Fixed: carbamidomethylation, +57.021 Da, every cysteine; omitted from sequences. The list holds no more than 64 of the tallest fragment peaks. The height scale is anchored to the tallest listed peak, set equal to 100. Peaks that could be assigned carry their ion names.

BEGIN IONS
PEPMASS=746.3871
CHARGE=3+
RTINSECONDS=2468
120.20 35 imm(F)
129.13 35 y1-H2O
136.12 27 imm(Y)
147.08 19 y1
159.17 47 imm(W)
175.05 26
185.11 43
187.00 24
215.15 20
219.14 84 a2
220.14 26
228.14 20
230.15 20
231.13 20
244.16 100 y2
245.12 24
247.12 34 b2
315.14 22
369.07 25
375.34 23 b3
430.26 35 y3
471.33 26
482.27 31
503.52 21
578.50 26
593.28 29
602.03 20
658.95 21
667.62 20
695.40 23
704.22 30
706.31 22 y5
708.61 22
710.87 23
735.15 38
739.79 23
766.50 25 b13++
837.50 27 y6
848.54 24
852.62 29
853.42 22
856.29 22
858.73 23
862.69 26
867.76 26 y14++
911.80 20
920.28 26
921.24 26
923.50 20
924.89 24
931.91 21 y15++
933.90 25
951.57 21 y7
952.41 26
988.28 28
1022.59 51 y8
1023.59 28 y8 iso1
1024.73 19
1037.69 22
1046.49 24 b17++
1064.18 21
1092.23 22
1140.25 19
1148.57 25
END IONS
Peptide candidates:
#1 FVQEQIKDQVANMYLWPK - 0.99
Modified residues: none | Calculated mass: 2236.1351 Da | Bond coverage: 10 of 17 | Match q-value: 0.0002 | Neutral mass: 2236.139 Da

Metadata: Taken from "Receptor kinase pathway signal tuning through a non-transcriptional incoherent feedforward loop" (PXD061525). Biological source: Arabidopsis thaliana. Sample conditions: treatment: mock; material: seedlings; time: 2 h treatment; extract: anti-GFP immunoprecipitate, MAKR5 gel band 60-100 kDa. enzyme=trypsin. The mass spectrometer used for acquisition was Orbitrap Fusion. Fragment masses are of low resolution, good to about 0.5 m/z.